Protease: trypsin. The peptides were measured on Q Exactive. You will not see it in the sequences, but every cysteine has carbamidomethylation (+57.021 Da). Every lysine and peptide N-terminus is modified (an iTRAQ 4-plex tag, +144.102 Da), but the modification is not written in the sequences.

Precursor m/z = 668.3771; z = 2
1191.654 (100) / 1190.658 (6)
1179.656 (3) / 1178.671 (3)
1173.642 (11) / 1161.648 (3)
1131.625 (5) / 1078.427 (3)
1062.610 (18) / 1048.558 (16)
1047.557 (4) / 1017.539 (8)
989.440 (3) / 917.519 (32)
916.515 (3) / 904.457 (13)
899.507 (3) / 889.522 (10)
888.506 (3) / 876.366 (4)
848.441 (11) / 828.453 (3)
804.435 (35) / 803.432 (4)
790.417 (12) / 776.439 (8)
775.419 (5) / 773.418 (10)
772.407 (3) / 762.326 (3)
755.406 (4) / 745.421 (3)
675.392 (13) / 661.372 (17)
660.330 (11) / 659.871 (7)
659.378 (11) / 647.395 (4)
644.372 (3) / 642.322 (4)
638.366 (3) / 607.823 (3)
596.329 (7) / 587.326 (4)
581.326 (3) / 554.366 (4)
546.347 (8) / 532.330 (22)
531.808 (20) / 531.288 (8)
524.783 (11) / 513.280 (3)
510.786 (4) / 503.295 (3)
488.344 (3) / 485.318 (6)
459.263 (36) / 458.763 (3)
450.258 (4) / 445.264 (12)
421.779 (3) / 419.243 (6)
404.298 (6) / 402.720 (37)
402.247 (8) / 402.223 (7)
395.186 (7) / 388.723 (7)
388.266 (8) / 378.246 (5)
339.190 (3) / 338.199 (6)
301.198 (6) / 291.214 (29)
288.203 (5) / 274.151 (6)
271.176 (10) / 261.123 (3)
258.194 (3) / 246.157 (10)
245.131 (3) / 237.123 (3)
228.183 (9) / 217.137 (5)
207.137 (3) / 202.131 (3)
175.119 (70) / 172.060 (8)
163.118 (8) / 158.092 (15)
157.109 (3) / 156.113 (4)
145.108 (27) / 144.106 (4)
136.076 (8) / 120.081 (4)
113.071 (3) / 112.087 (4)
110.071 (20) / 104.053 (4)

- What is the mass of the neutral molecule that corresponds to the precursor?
  1334.740 Da. Working: subtract the proton mass 1.00728 from the m/z, then multiply by 2.

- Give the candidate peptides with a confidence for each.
  EKEELMLR
Confidence: very high

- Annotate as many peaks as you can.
  175.119 [y1], 402.720 [b4^2+], 459.263 [b5^2+], 804.435 [b4], 917.519 [b5], 145.108 [cleaved tag], 532.330 [y4], 531.808 [y7^2+], 1062.610 [y7], 661.372 [y5], 1048.558 [b6], 158.092 [y1-NH3], 675.392 [b3], 790.417 [y6], 659.378 [parent-H2O^2+], 524.783 [b6^2+], 246.157 [a1], 271.176 [y2-NH3], 889.522 [a5], 546.347 [b2], 776.439 [a4], 531.288 [int. KEE], 402.247 [int. KE], 659.871 [parent-NH3^2+], 419.243 [y3], 274.151 [b1], 288.203 [y2], 217.137 [int. LM-CO], 112.087 [imm. R-NH3], 450.258 [b5-H2O^2+], 647.395 [a3], 104.053 [imm. M], 644.372 [int. KEEL], 581.326 [b7^2+], 245.131 [int. LM], 513.280 [int. KEE-H2O], 1161.648 [b7], 899.507 [b5-H2O], 772.407 [y6-H2O], 157.109 [y1-H2O]